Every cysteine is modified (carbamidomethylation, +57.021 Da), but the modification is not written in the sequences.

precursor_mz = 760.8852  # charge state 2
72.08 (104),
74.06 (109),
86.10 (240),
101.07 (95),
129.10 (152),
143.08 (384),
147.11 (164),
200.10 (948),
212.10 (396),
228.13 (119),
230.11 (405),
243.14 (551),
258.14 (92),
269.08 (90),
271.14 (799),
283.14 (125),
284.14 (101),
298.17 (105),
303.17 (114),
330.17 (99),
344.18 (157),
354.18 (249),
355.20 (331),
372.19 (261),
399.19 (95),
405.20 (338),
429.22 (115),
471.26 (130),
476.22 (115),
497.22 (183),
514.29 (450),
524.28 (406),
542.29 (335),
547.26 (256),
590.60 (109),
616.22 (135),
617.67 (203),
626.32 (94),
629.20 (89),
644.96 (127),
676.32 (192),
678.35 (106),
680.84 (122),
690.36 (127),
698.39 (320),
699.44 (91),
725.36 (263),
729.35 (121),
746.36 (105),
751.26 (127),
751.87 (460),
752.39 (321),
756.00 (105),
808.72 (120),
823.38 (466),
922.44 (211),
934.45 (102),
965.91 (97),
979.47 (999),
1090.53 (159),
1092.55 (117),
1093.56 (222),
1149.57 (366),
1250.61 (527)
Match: AAGATGLGVFEAAEEK
Reliability: 99%
Other candidates: none
Modified residues: none; Calculated monoisotopic mass: 1519.7518 Da; Backbone bonds with an ion: 12 of 15; From protein: ABC transporter (HFX_1477, I3R4M5); Species: Haloferax mediterranei; Observed mass: 1519.756 Da; Cleavage: one end was not made by the enzyme; Order not shown by the fragments: E14-K16
Peak identities: 72.08 (imm. V), 74.06 (imm. T), 86.10 (imm. L/I), 129.10 (y1-H2O), 143.08 (b2), 200.10 (b3), 212.10 (internal-GAT-H2O), 228.13 (internal-GLG), 230.11 (internal-GAT), 243.14 (a4), 271.14 (b4), 354.18 (b5-H2O), 372.19 (b5), 405.20 (y3), 514.29 (a7), 524.28 (b7-H2O), 542.29 (b7), 547.26 (y5), 676.32 (y6), 680.84 (y14-H2O++), 698.39 (b9), 725.36 (y15++), 751.87 (p-H2O++), 823.38 (y7), 922.44 (y8), 979.47 (y9), 1092.55 (y10), 1149.57 (y11), 1250.61 (y12)

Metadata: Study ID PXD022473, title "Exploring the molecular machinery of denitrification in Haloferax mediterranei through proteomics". Species: Haloferax mediterranei ATCC 33500. Conditions of this sample: strain: R-4 (ATCC 33500); material: membrane fraction (detergent micelles); genotype: wild type; treatment: anaerobic with 50 mM nitrate (denitrifying); time: 6 days anaerobic incubation; medium: 20% salt water with 0.5% yeast extract; extract: Triton X-100 solubilised membrane proteins; method: reversed-phase peptide LC, positive ESI QTOF, Auto MS/MS. The protein sample was treated with trypsin for digestion. Fragmentation technique: CID.